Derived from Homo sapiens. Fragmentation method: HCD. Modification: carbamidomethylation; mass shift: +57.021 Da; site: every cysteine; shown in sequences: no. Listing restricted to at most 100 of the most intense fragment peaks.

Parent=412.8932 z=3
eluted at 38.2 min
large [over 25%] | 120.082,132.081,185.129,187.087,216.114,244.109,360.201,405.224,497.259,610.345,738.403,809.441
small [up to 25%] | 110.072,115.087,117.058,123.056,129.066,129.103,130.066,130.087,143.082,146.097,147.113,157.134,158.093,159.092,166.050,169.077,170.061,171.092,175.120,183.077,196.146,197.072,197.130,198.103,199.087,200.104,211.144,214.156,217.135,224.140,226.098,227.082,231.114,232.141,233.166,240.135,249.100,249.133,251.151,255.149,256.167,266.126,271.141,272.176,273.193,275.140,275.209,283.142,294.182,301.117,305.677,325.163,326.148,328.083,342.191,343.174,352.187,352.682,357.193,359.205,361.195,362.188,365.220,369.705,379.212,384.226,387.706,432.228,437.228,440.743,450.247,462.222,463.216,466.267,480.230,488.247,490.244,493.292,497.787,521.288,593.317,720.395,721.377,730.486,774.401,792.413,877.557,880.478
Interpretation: GWLAAQLHQGR (very high)
Modified residues: none; Formula: C55H85N19O14; Calculated mass: 1235.6523 Da; Explained intensity: 66%; Protein match: Transforming growth factor beta activator LRRC32 (LRRC32, Q14392)
Identified fragments: 497.259 y4 | 216.114 a2 | 244.109 b2 | 610.345 y5 | 360.201 y3 | 809.441 y7 | 185.129 internal-LA | 405.224 y7(2+) | 738.403 y6 | 361.195 y6-NH3(2+) | 157.134 internal-LA-CO | 200.104 internal-AQ | 232.141 y2 | 440.743 y8(2+) | 271.141 internal-AAQ | 249.133 y4(2+) | 721.377 y6-NH3 | 175.120 y1 | 159.092 immonium W | 110.072 immonium H | 880.478 y8 | 115.087 internal-AA-CO | 305.677 y5(2+) | 143.082 internal-AA | 384.226 internal-LAAQ | 343.174 y3-NH3 | 266.126 internal-HQ | 251.151 internal-LH | 342.191 y3-H2O | 256.167 internal-LAA | 480.230 y4-NH3 | 379.212 internal-QLH | 226.098 b2-H2O | 593.317 y5-NH3 | 432.228 y8-NH3(2+) | 369.705 y6(2+) | 158.093 y1-NH3 | 792.413 y7-NH3 | 357.193 b3 | 450.247 internal-AQLH